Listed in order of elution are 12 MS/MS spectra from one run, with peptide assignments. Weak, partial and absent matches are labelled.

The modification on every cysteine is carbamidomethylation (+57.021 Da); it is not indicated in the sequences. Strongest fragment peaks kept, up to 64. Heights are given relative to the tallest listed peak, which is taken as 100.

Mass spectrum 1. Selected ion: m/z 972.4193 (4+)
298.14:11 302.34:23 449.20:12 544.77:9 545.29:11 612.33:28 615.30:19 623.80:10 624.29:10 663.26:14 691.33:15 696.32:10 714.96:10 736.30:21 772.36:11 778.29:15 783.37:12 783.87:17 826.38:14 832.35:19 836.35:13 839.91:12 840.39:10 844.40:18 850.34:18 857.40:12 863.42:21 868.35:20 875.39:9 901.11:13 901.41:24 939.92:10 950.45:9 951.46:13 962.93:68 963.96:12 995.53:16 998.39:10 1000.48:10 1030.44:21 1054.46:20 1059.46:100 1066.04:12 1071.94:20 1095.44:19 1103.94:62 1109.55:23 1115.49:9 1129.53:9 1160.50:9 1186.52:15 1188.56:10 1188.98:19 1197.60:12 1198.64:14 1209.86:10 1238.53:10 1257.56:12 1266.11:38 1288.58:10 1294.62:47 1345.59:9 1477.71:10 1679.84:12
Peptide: YPN[Deamidated]TQLYAHGTYVGLPDDTDM[Oxidation]GNSEVGHNCIGCGR at M+1 (tentative, 55%); alternatively YPNTQLYAHGTYVGLPDDTDM[Oxidation]GNSEVGHNCIGCGR at M+2 (speculative, 20%); alternatively YPNTQ[Deamidated]LYAHGTYVGLPDDTDM[Oxidation]GNSEVGHNCIGCGR at M+1 (speculative, 15%)
Ions assigned, assuming the first: 1103.94 -> y20^2, 1030.44 -> y9, 736.30 -> y20^3, 1071.94 -> y20-CH4SO^2, 832.35 -> y15^2, 1095.44 -> y20-NH3^2, 783.87 -> b14^2, 836.35 -> y7, 1679.84 -> b15, 449.20 -> y4, 624.29 -> b11^2, 1238.53 -> y23^2, 1345.59 -> y12

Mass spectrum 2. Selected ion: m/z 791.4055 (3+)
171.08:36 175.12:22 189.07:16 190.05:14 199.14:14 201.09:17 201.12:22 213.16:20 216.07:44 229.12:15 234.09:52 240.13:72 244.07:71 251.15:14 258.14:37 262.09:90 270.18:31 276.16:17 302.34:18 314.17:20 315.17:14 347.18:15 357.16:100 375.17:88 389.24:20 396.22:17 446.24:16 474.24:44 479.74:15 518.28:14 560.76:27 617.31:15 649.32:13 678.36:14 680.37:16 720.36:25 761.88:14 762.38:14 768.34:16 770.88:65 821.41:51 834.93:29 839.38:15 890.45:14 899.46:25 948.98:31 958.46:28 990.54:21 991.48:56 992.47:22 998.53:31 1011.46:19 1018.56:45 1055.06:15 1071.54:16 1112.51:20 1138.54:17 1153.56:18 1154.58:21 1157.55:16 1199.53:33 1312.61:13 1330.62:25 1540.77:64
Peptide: CTIVVEKPLGSDLHTAMELEK at M+2 (firm, 99%)
Ions assigned: 357.16 -> b3-H2O, 262.09 -> b2, 375.17 -> b3, 244.07 -> b2-H2O, 770.88 -> y14^2, 1540.77 -> y14, 991.48 -> b18^2, 234.09 -> a2, 821.41 -> y7, 474.24 -> b4, 258.14 -> y2-H2O, 998.53 -> y18^2, 948.98 -> y17^2, 834.93 -> y15^2, 958.46 -> y8, 1330.62 -> y12, 899.46 -> y16^2, 720.36 -> y6, 201.12 -> int VE-CO, 389.24 -> y3, 213.16 -> int IV, 276.16 -> y2, 1071.54 -> y9, 446.24 -> a4, 347.18 -> a3, 1055.06 -> y19^2, 229.12 -> int VE, 479.74 -> y8^2, 762.38 -> y14-NH3^2, 761.88 -> y14-H2O^2, 890.45 -> y16-H2O^2, 251.15 -> int LH, 199.14 -> int VV, 518.28 -> y4, 1312.61 -> y12-H2O, 649.32 -> y5

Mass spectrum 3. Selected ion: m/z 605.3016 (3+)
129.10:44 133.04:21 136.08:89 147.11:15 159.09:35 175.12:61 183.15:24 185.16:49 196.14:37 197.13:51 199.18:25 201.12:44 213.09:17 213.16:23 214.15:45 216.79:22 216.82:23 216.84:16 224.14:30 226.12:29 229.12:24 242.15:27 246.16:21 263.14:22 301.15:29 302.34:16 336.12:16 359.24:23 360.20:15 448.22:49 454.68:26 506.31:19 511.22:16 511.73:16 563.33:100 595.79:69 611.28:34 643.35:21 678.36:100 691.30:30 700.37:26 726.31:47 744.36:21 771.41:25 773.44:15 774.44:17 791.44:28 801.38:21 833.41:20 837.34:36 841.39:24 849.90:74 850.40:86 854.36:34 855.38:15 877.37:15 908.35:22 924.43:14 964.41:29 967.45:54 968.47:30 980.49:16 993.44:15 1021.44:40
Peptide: LPDRYSCELDGFIAR at M+2 (firm, 99%)
Ions assigned: 563.33 -> y5, 678.36 -> y6, 136.08 -> immonium Y, 850.40 -> y14^2+i, 849.90 -> y14^2, 175.12 -> y1, 1021.44 -> b8, 791.44 -> y7, 183.15 -> a2, 841.39 -> y14-NH3^2, 359.24 -> y3, 246.16 -> y2, 801.38 -> y13^2, 133.04 -> immonium C(cam), 506.31 -> y4, 774.44 -> y7-H2O+i, 511.73 -> b8^2+i, 511.22 -> b8^2, 993.44 -> a8, 773.44 -> y7-H2O

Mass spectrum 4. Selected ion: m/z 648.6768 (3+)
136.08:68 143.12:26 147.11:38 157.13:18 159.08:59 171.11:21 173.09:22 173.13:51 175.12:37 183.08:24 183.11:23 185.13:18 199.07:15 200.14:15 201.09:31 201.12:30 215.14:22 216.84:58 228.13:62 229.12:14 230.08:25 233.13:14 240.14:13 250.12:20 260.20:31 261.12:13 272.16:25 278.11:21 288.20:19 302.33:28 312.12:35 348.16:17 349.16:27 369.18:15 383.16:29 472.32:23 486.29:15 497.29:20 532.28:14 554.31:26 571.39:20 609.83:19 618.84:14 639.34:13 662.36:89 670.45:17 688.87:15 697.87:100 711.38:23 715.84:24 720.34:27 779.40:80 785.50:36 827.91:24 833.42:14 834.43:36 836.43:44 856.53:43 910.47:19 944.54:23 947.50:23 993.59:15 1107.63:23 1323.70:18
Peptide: SALNYASEGGHADVVAILR at M+1 (good, 90%)
Ions assigned: 697.87 -> y14^2, 662.36 -> y13^2, 779.40 -> y15^2, 136.08 -> immonium Y, 228.13 -> int LN, 159.08 -> b2, 836.43 -> y16^2, 856.53 -> y8, 175.12 -> y1, 785.50 -> y7, 554.31 -> y11^2, 143.12 -> int VA-CO, 272.16 -> b3, 827.91 -> y16-NH3^2, 472.32 -> y4, 1107.63 -> y11, 171.11 -> int VA, 278.11 -> int NY, 571.39 -> y5, 250.12 -> int NY-CO, 497.29 -> y9^2, 288.20 -> y2, 609.83 -> y12-H2O^2, 157.13 -> int AL-CO, 185.13 -> int AL, 1323.70 -> y13, 670.45 -> y6, 200.14 -> int LN-CO, 688.87 -> y14-H2O^2, 369.18 -> b4-NH3, 993.59 -> y9, 618.84 -> y12^2

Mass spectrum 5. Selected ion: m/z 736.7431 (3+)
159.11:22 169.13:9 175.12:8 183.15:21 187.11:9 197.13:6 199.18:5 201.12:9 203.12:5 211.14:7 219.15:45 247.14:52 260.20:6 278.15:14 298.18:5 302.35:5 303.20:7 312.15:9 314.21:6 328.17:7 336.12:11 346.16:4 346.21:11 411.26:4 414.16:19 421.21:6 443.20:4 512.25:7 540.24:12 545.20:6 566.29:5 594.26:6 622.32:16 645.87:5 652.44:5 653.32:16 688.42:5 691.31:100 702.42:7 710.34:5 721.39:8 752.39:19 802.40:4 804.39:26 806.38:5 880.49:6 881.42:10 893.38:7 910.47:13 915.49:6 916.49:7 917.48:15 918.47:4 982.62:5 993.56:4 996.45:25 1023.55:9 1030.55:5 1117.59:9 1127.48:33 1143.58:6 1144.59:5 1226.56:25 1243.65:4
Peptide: SVSEHIVKPISLLIPSNDMK at M+1 (firm, 99%)
Ions assigned: 691.31 -> y6, 804.39 -> y7, 159.11 -> a2, 752.39 -> b7, 414.16 -> int PSND, 653.32 -> b6, 917.48 -> y8, 278.15 -> y2, 540.24 -> b5, 1117.59 -> y10, 187.11 -> b2, 512.25 -> a5, 702.42 -> b13^2, 594.26 -> y5, 880.49 -> b8, 314.21 -> int ISL, 545.20 -> int PSNDM, 645.87 -> b12^2, 1030.55 -> y9, 298.18 -> int PIS, 411.26 -> int PISL, 346.16 -> y6^2

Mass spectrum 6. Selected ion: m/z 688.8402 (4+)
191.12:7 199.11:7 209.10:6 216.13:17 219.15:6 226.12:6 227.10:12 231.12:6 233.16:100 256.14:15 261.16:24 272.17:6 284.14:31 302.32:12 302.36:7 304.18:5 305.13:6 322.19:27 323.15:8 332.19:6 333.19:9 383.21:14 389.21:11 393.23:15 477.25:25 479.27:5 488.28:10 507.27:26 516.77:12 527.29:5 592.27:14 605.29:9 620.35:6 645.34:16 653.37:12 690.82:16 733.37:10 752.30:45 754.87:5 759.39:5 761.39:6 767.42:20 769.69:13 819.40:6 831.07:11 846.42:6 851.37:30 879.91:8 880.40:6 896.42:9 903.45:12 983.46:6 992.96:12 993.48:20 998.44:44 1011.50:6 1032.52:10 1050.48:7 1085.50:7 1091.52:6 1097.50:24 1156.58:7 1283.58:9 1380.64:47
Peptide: FIALHANPEYSKPWVFVCDSGWK at M+1 (firm, 99%)
Ions assigned: 233.16 -> a2, 1380.64 -> y11, 752.30 -> y6, 998.44 -> y8, 284.14 -> int PW, 851.37 -> y7, 322.19 -> int ALH, 477.25 -> y4, 1097.50 -> y9, 261.16 -> b2, 767.42 -> b7, 216.13 -> int SK, 690.82 -> y11^2, 256.14 -> int PW-CO, 393.23 -> int ALHA, 592.27 -> y5, 383.21 -> int PWV, 769.69 -> y19^3, 992.96 -> y16^2, 653.37 -> b6, 227.10 -> int PE, 831.07 -> y21^3, 605.29 -> int PEYSK, 333.19 -> y2, 1283.58 -> y10, 879.91 -> y14^2, 323.15 -> int HAN, 1085.50 -> y18^2, 199.11 -> int PE-CO, 1156.58 -> b10, 209.10 -> int HA, 332.19 -> b3, 819.40 -> b14-NH3^2, 754.87 -> y12^2

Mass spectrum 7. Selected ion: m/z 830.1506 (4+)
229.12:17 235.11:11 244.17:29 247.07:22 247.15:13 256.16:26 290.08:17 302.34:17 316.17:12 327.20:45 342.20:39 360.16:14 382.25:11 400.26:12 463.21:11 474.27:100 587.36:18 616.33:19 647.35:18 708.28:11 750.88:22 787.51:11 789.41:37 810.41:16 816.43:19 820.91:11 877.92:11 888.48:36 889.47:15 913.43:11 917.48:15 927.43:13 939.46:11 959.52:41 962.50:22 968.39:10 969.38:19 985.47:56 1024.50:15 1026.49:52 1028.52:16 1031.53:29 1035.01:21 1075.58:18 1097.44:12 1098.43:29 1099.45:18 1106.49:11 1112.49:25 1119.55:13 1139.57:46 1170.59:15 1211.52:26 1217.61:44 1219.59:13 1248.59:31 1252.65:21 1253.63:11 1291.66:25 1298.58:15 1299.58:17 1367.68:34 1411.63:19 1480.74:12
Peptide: KGLTPYEVACEVGSANCIDILSEYGETGKR at M+1 (firm, 99%)
Ions assigned: 985.47 -> y18^2, 1026.49 -> y9, 1139.57 -> y10, 959.52 -> b9, 342.20 -> int IDI, 789.41 -> b7, 888.48 -> b8, 1367.68 -> y12, 1248.59 -> b11, 1252.65 -> y11, 1035.01 -> y19^2, 647.35 -> y6, 810.41 -> y7, 1119.55 -> b10, 400.26 -> b4, 382.25 -> b4-H2O, 939.46 -> y8, 820.91 -> y14^2, 877.92 -> y15^2

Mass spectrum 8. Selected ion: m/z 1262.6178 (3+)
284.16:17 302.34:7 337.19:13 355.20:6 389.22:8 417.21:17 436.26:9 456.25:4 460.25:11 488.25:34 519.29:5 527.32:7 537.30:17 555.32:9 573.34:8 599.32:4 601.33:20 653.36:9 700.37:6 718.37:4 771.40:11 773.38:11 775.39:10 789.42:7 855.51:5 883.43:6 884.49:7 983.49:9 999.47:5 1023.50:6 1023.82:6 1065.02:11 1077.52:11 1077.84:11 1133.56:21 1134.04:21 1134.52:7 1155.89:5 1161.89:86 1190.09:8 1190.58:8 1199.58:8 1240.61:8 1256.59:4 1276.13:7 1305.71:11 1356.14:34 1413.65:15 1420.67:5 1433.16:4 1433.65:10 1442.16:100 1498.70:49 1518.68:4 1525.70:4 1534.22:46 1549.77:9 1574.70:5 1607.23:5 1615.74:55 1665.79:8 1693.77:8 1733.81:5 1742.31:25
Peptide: TSLPGVYAIGDCATIHYTVTDEDRYMPLATNAIR at M+1 (firm, 99%)
Ions assigned: 1442.16 -> y25^2, 1161.89 -> y31^3, 1615.74 -> y28^2, 1498.70 -> y26^2, 1534.22 -> y27^2, 488.25 -> int PGVYA, 1356.14 -> y23^2, 1742.31 -> y31^2, 1133.56 -> y19^2, 601.33 -> int PGVYAI, 537.30 -> b6-H2O, 284.16 -> b3-H2O, 417.21 -> int PGVY, 1413.65 -> y24^2, 1305.71 -> y11, 1065.02 -> y18^2, 771.40 -> b8-H2O, 775.39 -> y13^2, 1433.65 -> y25-NH3^2, 653.36 -> y11^2, 555.32 -> b6, 983.49 -> y17^2, 1549.77 -> y13, 1199.58 -> y32^3, 1240.61 -> y21^2, 1190.09 -> y20^2, 789.42 -> b8, 1276.13 -> y22^2, 884.49 -> b9-H2O, 527.32 -> a6, 700.37 -> b7-H2O, 355.20 -> int SLPG, 883.43 -> y15^2, 855.51 -> y8, 1607.23 -> y28-NH3^2, 1733.81 -> y31-NH3^2, 1256.59 -> parent-NH3^3, 1525.70 -> y27-NH3^2, 1433.16 -> y25-H2O^2, 718.37 -> b7, 456.25 -> b5

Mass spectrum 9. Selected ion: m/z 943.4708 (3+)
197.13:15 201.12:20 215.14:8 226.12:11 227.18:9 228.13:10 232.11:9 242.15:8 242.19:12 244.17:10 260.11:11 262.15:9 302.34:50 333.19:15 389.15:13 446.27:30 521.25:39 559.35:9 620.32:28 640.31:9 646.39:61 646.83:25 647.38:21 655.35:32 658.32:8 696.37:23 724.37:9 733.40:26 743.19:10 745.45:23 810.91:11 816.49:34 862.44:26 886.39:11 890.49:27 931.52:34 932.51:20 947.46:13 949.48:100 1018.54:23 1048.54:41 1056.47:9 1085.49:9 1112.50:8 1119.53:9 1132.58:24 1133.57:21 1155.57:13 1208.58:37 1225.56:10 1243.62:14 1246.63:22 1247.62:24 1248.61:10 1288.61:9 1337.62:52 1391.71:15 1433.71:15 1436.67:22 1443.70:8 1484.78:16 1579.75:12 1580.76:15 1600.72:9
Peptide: LKQVINHTGEGDVVECVSELVNTMR at M+1 (good, 90%)
Ions assigned: 949.48 -> y8, 1337.62 -> y11, 1048.54 -> y9, 521.25 -> y4, 1208.58 -> y10, 620.32 -> y5, 733.40 -> y6, 862.44 -> y7, 646.83 -> b12^2, 696.37 -> b13^2, 1436.67 -> y12, 1391.71 -> b13, 389.15 -> int VEC, 242.19 -> b2

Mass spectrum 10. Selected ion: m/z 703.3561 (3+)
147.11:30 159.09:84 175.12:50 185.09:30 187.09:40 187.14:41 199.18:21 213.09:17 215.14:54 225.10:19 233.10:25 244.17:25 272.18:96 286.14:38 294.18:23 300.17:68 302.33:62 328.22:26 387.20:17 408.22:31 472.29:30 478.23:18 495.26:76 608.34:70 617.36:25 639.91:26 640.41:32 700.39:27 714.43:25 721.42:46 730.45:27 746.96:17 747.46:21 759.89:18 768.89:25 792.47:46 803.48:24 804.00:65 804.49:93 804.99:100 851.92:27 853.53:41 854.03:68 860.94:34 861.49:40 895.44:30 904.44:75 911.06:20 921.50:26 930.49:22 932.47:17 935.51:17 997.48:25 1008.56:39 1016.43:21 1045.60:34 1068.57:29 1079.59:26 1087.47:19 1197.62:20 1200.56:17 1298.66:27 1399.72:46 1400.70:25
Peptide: IWSPSHTTEFEALLSNFK at M+1 (firm, 99%)
Ions assigned: 272.18 -> a2, 159.09 -> immonium W, 495.26 -> y4, 904.44 -> y16^2, 608.34 -> y5, 300.17 -> b2, 721.42 -> y6, 792.47 -> y7, 1399.72 -> y12, 860.94 -> y15^2, 408.22 -> y3, 147.11 -> y1, 895.44 -> y16-H2O^2, 185.09 -> int SP, 1068.57 -> y9, 1298.66 -> y11, 851.92 -> y15-H2O^2, 921.50 -> y8, 768.89 -> y13^2, 997.48 -> y17^2, 294.18 -> y2, 1197.62 -> y10, 225.10 -> int SH, 478.23 -> y4-NH3, 759.89 -> y13-H2O^2, 387.20 -> b3

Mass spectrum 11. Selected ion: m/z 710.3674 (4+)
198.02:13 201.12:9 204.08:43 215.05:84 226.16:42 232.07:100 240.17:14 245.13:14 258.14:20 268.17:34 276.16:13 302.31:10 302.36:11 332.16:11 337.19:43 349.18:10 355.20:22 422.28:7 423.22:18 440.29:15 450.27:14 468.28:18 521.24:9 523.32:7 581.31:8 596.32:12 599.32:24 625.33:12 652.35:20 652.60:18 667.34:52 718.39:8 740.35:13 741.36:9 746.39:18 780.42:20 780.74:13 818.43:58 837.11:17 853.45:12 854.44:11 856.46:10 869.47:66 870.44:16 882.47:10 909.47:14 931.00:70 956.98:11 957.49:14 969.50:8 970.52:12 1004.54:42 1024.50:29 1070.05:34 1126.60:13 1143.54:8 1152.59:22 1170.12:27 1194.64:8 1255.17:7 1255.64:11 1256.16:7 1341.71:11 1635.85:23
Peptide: ACPGLSLMFPKPLCIKDELPFFEK at M+1 (firm, 99%)
Ions assigned: 232.07 -> b2, 931.00 -> y15^2, 869.47 -> y22^3, 818.43 -> y13^2, 667.34 -> y5, 204.08 -> a2, 226.16 -> int PK, 1004.54 -> y16^2, 1070.05 -> y17^2, 268.17 -> int PGL, 1024.50 -> y8, 1170.12 -> y19^2, 599.32 -> int PGLSLM, 1635.85 -> y13, 355.20 -> int PGLS, 1152.59 -> y9, 258.14 -> y2-H2O, 780.42 -> y6, 652.35 -> y22^4, 423.22 -> y3, 652.60 -> y22^4+i, 468.28 -> int PGLSL, 837.11 -> y21^3, 909.47 -> y7, 245.13 -> int FP, 1126.60 -> y18^2, 276.16 -> y2, 596.32 -> int PKPLC, 332.16 -> int SLM, 882.47 -> y14^2, 201.12 -> int LS, 521.24 -> int PFFE, 1255.17 -> y21^2

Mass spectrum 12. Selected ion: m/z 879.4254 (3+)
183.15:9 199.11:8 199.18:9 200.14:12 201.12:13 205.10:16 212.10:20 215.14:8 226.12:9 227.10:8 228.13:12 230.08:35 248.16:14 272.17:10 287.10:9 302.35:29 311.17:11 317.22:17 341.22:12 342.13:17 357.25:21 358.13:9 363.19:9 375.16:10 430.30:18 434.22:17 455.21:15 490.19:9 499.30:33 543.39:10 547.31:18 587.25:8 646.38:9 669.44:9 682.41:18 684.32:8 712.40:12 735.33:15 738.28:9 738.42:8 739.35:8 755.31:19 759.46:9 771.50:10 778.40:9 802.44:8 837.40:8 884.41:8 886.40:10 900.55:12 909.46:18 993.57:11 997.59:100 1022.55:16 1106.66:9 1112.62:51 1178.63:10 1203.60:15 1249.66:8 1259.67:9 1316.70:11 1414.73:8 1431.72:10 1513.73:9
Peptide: NDQQTWIGFNDGFDPEDIILGLK at M+1 (good, 90%); alternatively NDQQTWIGFN[Deamidated]DGFDPEDIILGLK (speculative, 10%)
Ions assigned, assuming the first: 997.59 -> y9, 1112.62 -> y10, 230.08 -> b2, 499.30 -> y9^2, 755.31 -> b6-H2O, 430.30 -> y4, 317.22 -> y3, 342.13 -> int DPE, 205.10 -> int GF, 455.21 -> int PEDI, 1203.60 -> y21^2, 900.55 -> y8, 1316.70 -> y12, 771.50 -> y7, 886.40 -> b7, 1431.72 -> y13, 543.39 -> y5, 1259.67 -> y11, 287.10 -> int NDG, 358.13 -> b3, 1414.73 -> y13-NH3, 587.25 -> b5, 199.11 -> int PE-CO, 227.10 -> int PE

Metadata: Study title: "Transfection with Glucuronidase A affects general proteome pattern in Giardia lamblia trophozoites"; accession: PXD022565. The material is from Giardia duodenalis assemblage B. Trophozoite pellets lysed in 8 M urea, reduced, alkylated, acetone precipitated, trypsin digested; 500 ng injected in triplicate on EASY-nLC 1000 C18 60 min gradient, Q Exactive HF, top-15 data-dependent acquisition. Experimental condition: strain: WBC6; material: trophozoites; genotype: wild type (untransfected); medium: modified TYI-S-33. The proteins were cleaved with trypsin. Measured on Q Exactive HF (HCD).